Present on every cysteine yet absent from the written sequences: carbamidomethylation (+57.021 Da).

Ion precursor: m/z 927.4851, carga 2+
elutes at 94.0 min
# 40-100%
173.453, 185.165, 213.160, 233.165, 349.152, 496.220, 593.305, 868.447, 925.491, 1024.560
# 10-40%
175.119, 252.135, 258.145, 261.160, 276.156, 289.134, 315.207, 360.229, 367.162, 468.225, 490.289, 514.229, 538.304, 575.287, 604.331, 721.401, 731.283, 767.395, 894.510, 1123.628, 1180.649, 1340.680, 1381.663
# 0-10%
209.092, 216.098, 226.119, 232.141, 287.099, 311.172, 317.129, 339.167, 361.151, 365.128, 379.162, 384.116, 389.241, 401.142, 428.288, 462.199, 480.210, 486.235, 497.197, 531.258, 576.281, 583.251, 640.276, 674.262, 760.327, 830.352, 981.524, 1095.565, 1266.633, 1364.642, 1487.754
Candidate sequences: {"VLFIN(deam)GNNITYNTIEK": "95%"}
Mods: deamidation on N5; Theoretical neutral mass: 1852.9571 Da; Bond coverage: 12 of 15; From protein: Uncharacterized protein (HMPREF0397_1477, D5RE42); Protein positions: 152-167; Protein's organism: Fusobacterium nucleatum; Observed mass: 1852.956 Da
Annotation: {"276.16": "y2", "389.24": "y3", "490.29": "y4", "604.33": "y5", "767.40": "y6", "868.45": "y7", "981.52": "y8", "1095.57": "y9", "1266.63": "y11", "1381.66": "y12", "213.16": "b2", "360.23": "b3", "258.15": "y2-H2O", "1364.64": "y12-NH3", "185.17": "a2", "287.10": "internal N(deam)GN", "361.15": "internal TYN-H2O", "379.16": "internal TYN", "401.14": "internal N(deam)GNN", "480.21": "internal TYNT"}

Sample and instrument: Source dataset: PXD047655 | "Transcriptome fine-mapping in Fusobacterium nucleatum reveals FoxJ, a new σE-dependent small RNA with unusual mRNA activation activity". The biological source of the sample is Fusobacterium nucleatum subsp. nucleatum ATCC 23726. Sample conditions: strain: ATCC 23726; material: cells; genome: NZ_CP028109.1. Protein digestion was performed with trypsin. Data were collected with HCD fragmentation on Orbitrap Fusion.